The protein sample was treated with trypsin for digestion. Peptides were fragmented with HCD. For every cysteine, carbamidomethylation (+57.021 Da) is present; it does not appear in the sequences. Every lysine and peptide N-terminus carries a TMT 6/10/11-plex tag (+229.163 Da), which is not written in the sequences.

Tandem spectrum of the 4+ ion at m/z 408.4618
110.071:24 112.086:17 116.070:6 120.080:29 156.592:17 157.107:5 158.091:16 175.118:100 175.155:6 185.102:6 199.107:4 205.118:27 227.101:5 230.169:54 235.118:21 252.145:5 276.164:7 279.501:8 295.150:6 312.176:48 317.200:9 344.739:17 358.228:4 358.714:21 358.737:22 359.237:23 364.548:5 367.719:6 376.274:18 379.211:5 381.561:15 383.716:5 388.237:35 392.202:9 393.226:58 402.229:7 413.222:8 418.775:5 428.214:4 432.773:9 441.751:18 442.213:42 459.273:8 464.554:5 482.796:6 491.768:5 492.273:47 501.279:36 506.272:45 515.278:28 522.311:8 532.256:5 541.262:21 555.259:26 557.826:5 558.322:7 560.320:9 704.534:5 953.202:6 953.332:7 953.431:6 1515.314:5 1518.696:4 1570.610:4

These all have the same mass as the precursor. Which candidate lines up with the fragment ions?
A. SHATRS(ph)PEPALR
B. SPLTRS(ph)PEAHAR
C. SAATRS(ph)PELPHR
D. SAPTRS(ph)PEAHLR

The answer is C, SAATRS(ph)PELPHR. Per candidate, the matched b and y ions number 3 for A, 2 for B, 12 for C and 3 for D.

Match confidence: firm
Assignments: [(110.071, "immonium H"), (112.086, "immonium R-NH3"), (156.592, "y2++"), (157.107, "y1-H2O+"), (158.091, "y1-NH3+"), (175.118, "y1+"), (199.107, "int PE-CO"), (205.118, "y3++"), (227.101, "int PE"), (230.169, "tag ion"), (235.118, "int PH"), (295.150, "y2-NH3+"), (312.176, "y2+"), (317.200, "b1+"), (358.714, "b5++"), (388.237, "b2+"), (392.202, "y3-NH3+"), (393.226, "b6-H3PO4++"), (441.751, "b7-H3PO4++"), (442.213, "b6++"), (459.273, "b3+"), (506.272, "b8-H3PO4++"), (522.311, "y4+"), (555.259, "b8++"), (560.320, "b4+")]